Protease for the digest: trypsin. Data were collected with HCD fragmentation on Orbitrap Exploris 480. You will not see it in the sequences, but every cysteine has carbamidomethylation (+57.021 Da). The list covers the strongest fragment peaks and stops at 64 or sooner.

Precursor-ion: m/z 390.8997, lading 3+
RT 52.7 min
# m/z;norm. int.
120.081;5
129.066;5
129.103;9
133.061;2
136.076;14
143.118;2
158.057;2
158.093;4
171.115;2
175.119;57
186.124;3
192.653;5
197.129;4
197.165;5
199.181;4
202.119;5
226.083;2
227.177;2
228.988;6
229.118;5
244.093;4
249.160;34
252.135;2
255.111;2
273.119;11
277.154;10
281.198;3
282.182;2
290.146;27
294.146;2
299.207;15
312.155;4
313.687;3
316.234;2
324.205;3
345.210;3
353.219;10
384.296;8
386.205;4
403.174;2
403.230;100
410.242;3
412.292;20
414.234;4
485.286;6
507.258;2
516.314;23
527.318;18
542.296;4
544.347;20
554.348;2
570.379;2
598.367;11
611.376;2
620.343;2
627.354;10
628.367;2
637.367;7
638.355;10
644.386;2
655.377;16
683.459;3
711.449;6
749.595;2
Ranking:
- KGLIDQILDR [99%]
Calculated monoisotopic mass: 1169.6768 Da
Precursor mass error: +0.4 ppm
Share of listed intensity explained: 61%
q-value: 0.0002
Precursor neutral mass: 1169.677 Da
Assignments:
y1-NH3	158.093
y1	175.119
b2	186.124
int LI-CO	199.181
y3++	202.119
int LI	227.177
int ID	229.118
int DQ	244.093
y2-NH3	273.119
b3-H2O	281.198
b3-NH3	282.182
y2	290.146
b3	299.207
y5-H2O++	313.687
a4	384.296
y3-NH3	386.205
y3	403.230
b4	412.292
y4	516.314
b5	527.318
b6-H2O	637.367
b6-NH3	638.355
b6	655.377